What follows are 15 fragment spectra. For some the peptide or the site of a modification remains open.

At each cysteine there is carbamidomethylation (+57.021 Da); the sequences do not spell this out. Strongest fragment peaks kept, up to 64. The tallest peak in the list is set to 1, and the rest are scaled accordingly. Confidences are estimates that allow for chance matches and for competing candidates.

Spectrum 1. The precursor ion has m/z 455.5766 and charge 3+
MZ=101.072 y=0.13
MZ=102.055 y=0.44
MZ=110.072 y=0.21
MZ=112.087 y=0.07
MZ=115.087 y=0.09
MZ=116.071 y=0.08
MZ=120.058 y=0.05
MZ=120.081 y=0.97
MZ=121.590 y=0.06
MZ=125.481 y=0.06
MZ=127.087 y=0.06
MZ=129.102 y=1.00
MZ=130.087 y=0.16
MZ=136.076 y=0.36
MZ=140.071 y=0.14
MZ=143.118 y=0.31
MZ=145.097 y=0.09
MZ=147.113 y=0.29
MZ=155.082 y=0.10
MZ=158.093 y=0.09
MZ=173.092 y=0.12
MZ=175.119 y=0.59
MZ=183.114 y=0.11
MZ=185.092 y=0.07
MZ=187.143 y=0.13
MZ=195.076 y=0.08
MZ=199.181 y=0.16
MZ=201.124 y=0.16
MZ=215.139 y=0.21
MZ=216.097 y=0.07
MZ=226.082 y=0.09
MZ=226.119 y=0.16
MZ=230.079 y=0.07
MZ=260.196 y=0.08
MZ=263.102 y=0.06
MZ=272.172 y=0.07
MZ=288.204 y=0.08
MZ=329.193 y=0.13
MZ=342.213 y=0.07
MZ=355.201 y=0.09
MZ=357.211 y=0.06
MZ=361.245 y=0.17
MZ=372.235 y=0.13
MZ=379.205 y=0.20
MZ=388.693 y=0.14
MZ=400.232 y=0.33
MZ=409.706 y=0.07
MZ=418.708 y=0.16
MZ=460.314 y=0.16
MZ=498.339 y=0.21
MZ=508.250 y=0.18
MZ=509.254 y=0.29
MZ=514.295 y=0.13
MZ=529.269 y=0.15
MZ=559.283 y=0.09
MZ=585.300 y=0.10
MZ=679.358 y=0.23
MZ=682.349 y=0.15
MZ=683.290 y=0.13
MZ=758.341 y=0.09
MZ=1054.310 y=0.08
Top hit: RTAAENDFVTLK
Match confidence: 0.98
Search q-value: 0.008
Fragment ions:
imm(E): 102.055
imm(R-NH3): 112.087
imm(F): 120.081
y1-H2O: 129.102
y1-NH3: 130.087
y1: 147.113
y2: 260.196
b3: 329.193
y3: 361.245
a4: 372.235
b4: 400.232
y4: 460.314
b5: 529.269
b7: 758.341

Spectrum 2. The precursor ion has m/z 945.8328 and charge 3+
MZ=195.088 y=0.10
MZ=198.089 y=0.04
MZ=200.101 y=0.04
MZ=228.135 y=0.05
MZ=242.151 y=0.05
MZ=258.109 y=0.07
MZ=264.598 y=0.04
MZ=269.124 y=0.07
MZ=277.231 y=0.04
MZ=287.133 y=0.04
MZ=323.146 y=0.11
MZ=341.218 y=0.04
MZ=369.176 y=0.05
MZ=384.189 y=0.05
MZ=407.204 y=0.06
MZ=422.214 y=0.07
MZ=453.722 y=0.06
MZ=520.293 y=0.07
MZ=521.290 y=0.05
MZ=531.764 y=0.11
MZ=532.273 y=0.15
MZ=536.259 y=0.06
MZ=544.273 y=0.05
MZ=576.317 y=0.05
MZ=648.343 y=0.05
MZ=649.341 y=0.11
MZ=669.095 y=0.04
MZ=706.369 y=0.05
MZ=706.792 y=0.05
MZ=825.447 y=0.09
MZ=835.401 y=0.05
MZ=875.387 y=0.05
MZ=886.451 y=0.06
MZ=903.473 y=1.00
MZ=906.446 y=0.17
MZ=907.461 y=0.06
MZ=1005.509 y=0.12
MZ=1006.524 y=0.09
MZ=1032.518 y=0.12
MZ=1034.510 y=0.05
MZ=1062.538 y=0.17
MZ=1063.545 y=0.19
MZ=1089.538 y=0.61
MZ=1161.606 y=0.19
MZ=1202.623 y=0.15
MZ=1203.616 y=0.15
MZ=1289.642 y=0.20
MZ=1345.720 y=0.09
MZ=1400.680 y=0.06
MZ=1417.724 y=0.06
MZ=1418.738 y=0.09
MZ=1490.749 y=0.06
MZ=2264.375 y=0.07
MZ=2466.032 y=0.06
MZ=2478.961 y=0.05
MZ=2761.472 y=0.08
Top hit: unidentified

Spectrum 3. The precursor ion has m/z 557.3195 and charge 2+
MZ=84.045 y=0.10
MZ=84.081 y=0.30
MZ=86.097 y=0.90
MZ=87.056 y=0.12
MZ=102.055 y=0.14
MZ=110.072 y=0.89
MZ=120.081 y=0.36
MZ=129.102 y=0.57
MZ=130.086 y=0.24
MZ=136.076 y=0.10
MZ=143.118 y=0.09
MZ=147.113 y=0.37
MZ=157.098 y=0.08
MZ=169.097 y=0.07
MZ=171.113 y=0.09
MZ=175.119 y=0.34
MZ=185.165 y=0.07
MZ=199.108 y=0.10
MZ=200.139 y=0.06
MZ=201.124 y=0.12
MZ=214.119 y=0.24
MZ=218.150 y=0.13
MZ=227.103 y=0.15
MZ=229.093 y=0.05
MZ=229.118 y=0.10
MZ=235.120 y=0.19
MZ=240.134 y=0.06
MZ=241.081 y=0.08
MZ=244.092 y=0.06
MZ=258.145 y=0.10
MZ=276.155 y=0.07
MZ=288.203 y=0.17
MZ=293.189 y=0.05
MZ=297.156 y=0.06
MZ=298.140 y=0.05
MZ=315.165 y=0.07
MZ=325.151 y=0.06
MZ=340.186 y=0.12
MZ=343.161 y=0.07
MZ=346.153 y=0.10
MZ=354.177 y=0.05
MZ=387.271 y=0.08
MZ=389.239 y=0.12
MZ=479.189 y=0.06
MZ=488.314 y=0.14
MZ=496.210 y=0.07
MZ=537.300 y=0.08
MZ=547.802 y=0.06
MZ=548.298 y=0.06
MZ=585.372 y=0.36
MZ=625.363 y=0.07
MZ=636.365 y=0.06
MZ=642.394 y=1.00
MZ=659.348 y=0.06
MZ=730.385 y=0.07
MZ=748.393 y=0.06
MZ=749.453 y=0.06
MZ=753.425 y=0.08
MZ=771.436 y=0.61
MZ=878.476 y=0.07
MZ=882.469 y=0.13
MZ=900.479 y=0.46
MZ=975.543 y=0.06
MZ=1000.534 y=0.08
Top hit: LGNNNIVLEK
Match confidence: 0.90
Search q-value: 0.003
Fragment ions:
imm(E-H2O): 84.045
imm(K-NH3): 84.081
imm(L/I): 86.097
imm(N): 87.056
imm(E): 102.055
y1-H2O: 129.102
y1-NH3: 130.086
a2: 143.118
y1: 147.113
b2: 171.113
y2-H2O: 258.145
y2: 276.155
y3: 389.239
y4: 488.314
b5-NH3: 496.210
y9: 1000.534

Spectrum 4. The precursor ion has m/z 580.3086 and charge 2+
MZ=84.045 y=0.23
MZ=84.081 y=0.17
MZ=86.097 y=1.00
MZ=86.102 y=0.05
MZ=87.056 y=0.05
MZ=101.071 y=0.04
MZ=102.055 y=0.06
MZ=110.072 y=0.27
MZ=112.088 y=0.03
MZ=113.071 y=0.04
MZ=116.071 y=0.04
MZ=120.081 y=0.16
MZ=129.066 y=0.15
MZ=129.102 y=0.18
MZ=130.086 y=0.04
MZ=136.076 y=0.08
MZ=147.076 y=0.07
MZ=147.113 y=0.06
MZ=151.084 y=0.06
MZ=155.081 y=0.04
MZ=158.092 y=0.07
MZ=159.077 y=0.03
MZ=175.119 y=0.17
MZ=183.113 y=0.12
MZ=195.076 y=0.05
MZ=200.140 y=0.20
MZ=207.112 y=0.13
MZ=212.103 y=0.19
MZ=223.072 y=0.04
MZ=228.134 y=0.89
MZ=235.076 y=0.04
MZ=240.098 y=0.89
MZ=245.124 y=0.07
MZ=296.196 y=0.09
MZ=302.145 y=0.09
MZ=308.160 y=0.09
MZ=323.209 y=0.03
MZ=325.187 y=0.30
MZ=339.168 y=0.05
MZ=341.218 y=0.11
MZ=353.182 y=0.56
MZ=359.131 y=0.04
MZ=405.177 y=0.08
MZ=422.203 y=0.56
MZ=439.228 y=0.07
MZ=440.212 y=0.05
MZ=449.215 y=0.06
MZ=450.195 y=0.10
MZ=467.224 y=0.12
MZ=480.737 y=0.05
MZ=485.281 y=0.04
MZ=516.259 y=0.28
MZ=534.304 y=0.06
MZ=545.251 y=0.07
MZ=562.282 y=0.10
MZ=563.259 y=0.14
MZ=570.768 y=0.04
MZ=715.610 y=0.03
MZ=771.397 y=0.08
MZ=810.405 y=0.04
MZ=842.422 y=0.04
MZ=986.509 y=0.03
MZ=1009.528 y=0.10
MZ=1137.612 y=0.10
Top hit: unassigned

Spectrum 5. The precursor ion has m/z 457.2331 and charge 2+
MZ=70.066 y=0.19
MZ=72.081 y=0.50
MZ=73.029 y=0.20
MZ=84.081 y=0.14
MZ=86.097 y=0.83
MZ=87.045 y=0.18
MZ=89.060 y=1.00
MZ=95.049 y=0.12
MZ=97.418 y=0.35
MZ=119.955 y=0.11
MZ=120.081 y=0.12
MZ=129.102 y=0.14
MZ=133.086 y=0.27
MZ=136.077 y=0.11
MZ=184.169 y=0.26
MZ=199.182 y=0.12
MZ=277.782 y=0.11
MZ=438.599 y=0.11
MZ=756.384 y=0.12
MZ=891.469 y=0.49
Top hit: no confident match

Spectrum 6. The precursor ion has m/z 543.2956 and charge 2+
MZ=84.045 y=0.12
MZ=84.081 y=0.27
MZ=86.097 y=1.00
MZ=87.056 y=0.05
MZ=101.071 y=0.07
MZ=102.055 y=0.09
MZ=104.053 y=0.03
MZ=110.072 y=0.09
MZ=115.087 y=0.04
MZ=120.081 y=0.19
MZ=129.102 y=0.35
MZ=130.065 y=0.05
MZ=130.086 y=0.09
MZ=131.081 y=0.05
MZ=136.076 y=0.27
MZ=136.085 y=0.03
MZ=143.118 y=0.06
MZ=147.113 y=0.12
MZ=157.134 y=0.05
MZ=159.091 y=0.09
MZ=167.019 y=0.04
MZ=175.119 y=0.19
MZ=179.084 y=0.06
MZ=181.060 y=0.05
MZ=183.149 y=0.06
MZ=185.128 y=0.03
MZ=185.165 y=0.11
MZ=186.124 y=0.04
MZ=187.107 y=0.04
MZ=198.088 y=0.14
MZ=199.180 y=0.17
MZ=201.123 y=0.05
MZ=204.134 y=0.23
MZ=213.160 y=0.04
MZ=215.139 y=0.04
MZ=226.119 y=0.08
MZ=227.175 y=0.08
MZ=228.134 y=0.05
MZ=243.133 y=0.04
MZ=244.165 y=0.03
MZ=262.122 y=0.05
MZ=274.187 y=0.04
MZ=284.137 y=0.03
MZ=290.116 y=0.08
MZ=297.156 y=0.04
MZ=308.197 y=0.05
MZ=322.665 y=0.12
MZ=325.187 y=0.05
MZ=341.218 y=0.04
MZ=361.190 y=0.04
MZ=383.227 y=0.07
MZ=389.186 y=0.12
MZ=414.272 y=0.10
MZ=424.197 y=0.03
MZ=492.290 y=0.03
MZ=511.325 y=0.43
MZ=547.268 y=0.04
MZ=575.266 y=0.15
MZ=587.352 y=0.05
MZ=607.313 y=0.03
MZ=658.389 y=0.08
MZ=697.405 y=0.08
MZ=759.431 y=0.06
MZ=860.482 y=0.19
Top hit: no confident match

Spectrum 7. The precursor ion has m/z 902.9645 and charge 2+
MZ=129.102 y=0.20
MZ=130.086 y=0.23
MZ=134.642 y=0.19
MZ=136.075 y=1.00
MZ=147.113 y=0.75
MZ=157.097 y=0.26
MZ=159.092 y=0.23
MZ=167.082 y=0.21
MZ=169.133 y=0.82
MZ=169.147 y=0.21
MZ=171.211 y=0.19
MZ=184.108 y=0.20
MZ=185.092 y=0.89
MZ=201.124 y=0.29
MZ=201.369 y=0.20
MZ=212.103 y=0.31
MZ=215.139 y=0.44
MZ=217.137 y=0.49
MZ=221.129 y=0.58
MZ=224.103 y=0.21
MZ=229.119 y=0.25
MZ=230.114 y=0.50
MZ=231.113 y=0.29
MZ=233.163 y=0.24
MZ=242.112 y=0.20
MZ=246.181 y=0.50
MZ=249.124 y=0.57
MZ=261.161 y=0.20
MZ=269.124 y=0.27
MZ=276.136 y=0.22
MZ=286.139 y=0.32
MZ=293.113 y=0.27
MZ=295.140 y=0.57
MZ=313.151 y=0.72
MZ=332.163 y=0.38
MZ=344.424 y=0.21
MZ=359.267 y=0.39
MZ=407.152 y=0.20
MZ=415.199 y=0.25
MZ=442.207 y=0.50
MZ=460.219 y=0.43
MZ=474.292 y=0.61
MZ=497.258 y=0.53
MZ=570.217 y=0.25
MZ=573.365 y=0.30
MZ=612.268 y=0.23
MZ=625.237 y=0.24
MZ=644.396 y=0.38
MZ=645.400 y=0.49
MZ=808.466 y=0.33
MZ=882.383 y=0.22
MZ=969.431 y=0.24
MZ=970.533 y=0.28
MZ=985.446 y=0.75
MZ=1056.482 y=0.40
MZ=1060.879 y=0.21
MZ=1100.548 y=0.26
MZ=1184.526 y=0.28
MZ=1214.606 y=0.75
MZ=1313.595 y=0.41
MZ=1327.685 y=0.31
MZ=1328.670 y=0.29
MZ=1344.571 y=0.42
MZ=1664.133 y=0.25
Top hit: no peptide assigned

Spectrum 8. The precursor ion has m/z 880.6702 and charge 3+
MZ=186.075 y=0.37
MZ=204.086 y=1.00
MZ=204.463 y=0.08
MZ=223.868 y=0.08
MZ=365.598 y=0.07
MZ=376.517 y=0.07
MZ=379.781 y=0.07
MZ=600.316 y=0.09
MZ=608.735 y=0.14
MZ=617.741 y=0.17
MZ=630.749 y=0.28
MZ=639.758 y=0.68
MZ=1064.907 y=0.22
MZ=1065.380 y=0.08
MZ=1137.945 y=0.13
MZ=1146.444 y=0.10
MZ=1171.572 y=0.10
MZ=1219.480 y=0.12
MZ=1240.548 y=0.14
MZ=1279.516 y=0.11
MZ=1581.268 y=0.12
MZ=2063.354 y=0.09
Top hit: unknown

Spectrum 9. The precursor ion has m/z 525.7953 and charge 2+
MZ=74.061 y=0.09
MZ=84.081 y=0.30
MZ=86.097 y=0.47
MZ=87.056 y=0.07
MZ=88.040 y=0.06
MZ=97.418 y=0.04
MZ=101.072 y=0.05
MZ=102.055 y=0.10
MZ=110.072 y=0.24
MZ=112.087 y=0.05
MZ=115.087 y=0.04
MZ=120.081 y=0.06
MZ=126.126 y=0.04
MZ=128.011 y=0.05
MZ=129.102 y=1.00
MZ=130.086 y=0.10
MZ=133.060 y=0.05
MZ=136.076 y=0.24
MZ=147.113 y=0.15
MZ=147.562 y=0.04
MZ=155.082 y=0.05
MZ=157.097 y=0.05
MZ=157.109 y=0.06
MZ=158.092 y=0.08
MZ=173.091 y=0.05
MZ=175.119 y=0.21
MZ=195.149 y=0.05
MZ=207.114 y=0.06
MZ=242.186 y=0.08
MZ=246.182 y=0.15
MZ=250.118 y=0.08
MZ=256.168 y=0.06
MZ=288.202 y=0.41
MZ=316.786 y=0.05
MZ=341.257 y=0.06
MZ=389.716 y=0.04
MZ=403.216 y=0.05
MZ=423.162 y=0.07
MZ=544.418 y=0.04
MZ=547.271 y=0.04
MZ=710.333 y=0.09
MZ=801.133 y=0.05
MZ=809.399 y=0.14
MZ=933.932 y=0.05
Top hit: LKVYEGDVK
Match confidence: 0.80
Fragment ions:
imm(K-NH3): 84.081
imm(L/I): 86.097
imm(D): 88.040
imm(E): 102.055
y1-H2O: 129.102
y1-NH3: 130.086
imm(Y): 136.076
y1: 147.113
b2: 242.186
y2: 246.182
b3: 341.257
b7(2+): 403.216
y5: 547.271
y6: 710.333
y7: 809.399

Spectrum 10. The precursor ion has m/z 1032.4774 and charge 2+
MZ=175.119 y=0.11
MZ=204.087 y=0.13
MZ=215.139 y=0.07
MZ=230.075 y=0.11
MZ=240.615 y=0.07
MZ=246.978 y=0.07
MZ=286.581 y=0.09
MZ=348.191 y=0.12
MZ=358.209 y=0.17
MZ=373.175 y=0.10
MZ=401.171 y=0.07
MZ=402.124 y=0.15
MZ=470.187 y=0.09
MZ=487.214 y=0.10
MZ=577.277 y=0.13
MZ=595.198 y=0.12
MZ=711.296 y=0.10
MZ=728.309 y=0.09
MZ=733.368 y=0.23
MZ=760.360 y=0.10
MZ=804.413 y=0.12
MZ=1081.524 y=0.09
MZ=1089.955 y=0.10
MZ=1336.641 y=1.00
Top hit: NDDGLNVPASYNAGVSVEDK
Match confidence: 0.90
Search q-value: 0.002
Fragment ions:
b2: 230.075
y3-H2O: 373.175
b4: 402.124
y5: 577.277
b7-NH3: 711.296
b7: 728.309
y7: 733.368
y8: 804.413
y10: 1081.524
y13: 1336.641

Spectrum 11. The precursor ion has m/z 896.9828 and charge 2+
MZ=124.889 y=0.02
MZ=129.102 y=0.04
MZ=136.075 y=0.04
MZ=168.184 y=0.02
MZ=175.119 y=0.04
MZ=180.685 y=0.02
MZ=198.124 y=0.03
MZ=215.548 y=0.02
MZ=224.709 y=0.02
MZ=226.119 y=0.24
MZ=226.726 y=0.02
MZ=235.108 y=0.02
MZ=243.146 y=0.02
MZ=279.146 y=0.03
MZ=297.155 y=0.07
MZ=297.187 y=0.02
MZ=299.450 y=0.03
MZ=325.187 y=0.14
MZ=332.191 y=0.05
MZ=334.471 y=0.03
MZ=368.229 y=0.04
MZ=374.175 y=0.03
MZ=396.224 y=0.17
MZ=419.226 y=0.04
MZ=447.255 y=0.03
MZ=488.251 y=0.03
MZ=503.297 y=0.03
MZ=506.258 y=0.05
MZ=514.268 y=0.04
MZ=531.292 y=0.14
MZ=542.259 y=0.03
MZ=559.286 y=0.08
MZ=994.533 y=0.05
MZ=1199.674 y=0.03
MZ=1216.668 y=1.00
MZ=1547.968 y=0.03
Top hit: no reliable match

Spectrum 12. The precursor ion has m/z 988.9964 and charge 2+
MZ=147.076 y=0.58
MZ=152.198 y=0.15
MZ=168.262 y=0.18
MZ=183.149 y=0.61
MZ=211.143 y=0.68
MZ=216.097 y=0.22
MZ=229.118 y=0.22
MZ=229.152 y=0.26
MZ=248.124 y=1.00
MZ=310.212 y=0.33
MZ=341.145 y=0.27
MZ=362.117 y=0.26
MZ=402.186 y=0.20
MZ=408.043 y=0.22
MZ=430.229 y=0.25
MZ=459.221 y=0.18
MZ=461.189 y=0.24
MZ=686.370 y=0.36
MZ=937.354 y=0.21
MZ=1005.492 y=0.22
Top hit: unidentified

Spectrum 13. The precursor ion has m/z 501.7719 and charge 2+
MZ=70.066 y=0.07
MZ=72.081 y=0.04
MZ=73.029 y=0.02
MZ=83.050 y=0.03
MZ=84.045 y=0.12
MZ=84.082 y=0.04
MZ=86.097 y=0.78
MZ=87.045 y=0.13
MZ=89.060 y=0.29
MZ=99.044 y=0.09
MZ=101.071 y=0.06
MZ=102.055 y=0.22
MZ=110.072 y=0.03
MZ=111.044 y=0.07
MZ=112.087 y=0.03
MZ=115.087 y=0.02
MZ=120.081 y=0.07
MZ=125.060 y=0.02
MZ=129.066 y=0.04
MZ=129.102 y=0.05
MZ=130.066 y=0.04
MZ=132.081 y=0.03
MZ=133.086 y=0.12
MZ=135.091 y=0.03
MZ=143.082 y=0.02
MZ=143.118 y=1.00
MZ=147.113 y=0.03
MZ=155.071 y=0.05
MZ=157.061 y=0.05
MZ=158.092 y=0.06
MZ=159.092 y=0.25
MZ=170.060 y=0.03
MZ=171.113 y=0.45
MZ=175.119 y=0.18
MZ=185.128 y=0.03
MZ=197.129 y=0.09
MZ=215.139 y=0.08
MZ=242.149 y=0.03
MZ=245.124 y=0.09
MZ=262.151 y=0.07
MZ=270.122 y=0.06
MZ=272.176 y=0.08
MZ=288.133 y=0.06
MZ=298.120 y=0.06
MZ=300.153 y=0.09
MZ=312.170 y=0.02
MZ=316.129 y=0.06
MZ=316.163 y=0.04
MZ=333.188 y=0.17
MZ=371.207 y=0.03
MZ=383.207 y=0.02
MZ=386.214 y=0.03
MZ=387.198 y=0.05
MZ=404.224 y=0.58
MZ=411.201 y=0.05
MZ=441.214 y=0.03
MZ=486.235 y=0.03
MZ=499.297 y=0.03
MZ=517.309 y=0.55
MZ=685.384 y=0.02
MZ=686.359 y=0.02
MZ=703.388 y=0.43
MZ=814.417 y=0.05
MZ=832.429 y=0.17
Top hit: unidentified

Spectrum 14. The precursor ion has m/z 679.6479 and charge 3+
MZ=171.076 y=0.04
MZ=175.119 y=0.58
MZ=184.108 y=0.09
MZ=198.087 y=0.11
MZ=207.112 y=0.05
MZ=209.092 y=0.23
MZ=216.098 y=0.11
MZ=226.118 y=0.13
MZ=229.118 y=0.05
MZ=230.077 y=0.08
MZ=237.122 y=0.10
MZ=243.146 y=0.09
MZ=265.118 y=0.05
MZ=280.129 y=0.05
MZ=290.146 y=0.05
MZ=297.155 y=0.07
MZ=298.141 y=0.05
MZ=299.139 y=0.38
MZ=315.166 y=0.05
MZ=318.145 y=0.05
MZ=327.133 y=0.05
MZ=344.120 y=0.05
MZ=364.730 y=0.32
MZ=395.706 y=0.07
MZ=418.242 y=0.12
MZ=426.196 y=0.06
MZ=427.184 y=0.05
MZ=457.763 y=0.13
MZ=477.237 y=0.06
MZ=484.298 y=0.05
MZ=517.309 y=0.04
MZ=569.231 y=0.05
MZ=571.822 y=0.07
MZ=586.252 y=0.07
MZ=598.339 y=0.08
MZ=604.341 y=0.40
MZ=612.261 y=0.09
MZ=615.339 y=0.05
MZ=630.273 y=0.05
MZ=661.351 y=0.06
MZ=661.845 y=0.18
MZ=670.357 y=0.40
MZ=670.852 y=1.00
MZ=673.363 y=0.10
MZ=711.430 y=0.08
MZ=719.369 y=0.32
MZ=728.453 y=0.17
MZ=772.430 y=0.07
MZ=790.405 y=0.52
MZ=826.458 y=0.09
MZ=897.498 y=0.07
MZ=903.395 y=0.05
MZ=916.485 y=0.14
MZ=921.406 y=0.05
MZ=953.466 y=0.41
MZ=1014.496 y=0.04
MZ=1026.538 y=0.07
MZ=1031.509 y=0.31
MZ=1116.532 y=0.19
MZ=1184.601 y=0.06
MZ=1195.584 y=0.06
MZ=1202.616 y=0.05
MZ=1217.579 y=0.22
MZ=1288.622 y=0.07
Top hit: no peptide assigned

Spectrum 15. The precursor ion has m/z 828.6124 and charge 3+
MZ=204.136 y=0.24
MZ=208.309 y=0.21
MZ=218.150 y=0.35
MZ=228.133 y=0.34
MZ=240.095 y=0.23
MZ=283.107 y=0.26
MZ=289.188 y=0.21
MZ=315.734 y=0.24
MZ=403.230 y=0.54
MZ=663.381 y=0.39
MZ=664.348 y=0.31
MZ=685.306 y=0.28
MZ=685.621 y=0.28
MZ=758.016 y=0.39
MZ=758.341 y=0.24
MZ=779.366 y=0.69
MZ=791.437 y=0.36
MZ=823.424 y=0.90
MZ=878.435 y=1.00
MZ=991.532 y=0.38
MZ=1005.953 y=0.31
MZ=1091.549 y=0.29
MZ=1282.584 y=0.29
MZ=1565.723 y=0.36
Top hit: no reliable match

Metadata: Digestion enzyme: trypsin. MS2 spectra: HCD, acquired on Q Exactive.